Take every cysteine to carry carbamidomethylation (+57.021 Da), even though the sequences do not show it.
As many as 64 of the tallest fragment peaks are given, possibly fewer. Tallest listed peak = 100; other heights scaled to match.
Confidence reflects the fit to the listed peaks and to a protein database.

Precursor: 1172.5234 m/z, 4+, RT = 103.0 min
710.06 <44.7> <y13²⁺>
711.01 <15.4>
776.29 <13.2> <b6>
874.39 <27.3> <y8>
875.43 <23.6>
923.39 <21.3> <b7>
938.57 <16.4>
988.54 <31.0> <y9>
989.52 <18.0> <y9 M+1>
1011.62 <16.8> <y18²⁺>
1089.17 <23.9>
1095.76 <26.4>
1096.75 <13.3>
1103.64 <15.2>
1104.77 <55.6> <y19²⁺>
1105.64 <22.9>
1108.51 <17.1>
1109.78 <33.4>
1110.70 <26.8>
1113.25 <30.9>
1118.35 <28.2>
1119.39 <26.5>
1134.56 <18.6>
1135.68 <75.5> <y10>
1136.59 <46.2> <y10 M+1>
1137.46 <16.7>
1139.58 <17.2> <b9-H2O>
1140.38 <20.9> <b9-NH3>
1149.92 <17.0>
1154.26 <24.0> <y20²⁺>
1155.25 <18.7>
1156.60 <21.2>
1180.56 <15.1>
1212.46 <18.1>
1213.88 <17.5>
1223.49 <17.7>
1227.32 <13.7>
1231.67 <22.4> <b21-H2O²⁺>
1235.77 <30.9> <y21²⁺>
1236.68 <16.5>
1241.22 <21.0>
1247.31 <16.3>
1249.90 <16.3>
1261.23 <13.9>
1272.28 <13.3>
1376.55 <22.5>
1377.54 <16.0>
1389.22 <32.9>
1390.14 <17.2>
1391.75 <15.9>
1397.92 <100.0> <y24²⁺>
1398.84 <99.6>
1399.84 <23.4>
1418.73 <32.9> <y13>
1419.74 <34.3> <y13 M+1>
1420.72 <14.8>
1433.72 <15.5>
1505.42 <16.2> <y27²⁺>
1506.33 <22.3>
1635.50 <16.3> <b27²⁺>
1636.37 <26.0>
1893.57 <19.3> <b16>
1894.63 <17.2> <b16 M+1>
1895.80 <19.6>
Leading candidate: AWWSNMFSFDNYEGSAPNLYVWNDMNEPSVFNGPEVTMLK
Confidence: 0.90
Elemental formula: C214H296N50O64S3; Theoretical neutral mass: 4686.0607 Da; Mass error: +0.8 ppm; Intensity explained: 43%; Bonds covered: 12 of 39; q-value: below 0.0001; Protein match: Neutral alpha-glucosidase AB (Ganab, Q8BHN3); Location: 519-558; Measured neutral mass: 4686.064 Da

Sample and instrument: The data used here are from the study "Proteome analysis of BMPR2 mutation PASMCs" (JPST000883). Species: Mus musculus. Experimental condition: material: pulmonary artery smooth muscle cells; treatment: hypoxia. The protein sample was treated with trypsin for digestion. Spectra were acquired on Orbitrap Fusion ETD. Low-resolution MS/MS; allow 0.5 m/z on fragment masses.